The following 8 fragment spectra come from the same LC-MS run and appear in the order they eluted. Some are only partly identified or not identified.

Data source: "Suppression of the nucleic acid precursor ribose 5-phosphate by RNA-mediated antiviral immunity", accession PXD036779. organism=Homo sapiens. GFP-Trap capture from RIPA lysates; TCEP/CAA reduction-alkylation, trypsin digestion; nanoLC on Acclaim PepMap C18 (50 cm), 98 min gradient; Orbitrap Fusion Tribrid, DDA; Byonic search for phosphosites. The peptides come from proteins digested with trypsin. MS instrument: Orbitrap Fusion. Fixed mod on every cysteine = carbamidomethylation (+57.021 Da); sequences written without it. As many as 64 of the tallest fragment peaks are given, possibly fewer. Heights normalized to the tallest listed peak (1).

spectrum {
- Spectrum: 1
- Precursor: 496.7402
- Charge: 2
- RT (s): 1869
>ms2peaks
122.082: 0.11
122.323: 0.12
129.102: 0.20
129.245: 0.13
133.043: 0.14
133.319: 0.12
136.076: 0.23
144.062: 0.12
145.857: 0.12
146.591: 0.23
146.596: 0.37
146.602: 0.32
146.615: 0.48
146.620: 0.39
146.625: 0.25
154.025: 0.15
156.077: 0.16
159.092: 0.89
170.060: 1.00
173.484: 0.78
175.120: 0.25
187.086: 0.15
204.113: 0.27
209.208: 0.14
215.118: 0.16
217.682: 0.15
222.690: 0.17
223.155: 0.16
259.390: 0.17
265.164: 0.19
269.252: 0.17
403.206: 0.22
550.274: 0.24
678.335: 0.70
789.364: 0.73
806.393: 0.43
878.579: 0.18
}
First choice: WQQFNNR
Chance of being right: 0.95
Competing matches: none found
Peaks accounted for: immonium W 159.09; y6-NH3 789.36; y5 678.34; y6 806.39; y1 175.12; y4 550.27; y3 403.21

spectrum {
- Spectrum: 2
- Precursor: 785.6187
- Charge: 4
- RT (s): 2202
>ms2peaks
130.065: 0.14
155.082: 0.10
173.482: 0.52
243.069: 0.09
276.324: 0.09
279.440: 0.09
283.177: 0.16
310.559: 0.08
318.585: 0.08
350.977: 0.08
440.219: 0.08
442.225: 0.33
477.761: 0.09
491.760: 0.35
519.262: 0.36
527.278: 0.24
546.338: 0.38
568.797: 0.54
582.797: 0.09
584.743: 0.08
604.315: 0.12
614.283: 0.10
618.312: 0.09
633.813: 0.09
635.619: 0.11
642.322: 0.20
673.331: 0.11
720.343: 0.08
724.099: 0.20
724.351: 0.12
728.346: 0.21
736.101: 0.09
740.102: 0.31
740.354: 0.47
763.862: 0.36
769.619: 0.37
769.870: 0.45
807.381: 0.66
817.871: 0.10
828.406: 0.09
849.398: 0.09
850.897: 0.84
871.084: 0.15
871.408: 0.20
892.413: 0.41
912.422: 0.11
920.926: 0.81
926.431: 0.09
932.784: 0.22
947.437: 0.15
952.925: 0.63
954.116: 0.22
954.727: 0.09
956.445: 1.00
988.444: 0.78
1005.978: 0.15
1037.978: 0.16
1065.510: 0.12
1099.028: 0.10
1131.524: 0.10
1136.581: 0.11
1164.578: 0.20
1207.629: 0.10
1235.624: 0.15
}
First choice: unknown

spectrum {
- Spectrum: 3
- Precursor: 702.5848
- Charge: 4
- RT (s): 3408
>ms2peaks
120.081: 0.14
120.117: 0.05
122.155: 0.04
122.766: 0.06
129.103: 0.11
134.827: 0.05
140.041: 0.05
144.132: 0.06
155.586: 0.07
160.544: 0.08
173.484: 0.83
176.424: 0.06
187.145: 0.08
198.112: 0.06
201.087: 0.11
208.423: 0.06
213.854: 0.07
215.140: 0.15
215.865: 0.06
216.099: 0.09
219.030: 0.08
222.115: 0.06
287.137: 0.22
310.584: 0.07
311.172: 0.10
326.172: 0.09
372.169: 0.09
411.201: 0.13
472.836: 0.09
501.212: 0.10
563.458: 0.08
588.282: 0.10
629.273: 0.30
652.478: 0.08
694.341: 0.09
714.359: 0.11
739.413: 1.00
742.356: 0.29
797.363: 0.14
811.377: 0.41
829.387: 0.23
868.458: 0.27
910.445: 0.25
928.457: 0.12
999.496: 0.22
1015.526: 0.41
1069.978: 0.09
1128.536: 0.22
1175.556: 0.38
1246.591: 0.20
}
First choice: none found

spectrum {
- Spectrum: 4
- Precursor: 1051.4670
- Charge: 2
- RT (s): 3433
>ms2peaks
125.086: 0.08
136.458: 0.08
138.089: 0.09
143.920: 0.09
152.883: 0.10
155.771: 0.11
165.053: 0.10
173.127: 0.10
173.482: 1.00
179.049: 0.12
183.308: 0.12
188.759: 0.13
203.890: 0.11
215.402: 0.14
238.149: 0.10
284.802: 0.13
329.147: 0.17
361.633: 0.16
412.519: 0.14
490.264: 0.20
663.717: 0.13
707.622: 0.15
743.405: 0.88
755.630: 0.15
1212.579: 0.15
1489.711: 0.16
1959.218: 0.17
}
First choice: unidentified

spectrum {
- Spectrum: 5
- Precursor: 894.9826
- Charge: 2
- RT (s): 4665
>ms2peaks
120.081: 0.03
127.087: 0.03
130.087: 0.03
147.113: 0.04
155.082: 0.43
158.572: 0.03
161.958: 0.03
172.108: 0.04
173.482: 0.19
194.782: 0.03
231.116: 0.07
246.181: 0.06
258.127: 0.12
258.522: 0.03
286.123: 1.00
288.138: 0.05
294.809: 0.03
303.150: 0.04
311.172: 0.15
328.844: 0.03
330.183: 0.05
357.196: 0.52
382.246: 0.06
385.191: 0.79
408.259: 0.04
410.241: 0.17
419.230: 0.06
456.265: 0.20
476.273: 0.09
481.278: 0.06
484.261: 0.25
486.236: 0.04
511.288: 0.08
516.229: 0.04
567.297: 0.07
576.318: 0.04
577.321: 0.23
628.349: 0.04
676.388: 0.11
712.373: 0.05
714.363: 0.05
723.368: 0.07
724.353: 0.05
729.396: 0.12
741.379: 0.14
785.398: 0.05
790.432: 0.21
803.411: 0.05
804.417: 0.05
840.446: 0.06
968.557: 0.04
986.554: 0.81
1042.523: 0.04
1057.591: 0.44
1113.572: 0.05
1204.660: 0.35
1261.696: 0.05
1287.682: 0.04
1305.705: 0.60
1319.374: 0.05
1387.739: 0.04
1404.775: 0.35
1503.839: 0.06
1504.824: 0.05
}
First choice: unassigned

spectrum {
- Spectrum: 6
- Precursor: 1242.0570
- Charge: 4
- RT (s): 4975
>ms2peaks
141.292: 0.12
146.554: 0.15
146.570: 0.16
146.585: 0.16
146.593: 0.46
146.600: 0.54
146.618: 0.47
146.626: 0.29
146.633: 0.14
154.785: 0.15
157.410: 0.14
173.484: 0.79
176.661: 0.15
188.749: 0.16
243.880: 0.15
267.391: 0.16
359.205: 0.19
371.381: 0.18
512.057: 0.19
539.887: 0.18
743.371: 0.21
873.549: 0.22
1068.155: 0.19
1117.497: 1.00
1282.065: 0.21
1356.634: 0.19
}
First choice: none found

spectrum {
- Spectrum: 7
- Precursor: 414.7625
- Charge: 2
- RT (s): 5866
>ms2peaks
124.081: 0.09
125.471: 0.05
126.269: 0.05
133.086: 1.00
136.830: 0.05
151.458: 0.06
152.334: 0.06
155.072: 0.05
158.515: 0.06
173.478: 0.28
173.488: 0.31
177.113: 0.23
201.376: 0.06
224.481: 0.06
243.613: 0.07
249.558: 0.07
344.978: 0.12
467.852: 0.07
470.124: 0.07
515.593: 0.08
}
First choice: no confident match

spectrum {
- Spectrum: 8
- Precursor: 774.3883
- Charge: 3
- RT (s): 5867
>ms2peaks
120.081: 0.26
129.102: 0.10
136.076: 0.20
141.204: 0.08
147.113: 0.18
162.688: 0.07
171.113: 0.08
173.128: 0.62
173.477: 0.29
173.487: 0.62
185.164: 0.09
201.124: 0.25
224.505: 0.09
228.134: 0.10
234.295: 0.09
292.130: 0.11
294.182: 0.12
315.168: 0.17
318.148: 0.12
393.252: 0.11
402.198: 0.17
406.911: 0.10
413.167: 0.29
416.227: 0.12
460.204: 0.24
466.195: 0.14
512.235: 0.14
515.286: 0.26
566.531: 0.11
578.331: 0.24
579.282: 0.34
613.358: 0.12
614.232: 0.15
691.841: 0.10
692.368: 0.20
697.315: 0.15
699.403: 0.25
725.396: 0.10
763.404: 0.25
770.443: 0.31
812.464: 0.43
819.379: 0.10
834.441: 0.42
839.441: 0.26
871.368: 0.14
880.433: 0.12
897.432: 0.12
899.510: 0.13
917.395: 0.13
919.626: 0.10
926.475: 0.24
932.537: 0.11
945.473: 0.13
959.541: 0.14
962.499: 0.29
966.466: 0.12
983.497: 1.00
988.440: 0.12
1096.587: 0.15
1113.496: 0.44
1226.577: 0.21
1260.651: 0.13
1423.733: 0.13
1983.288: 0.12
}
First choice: unassigned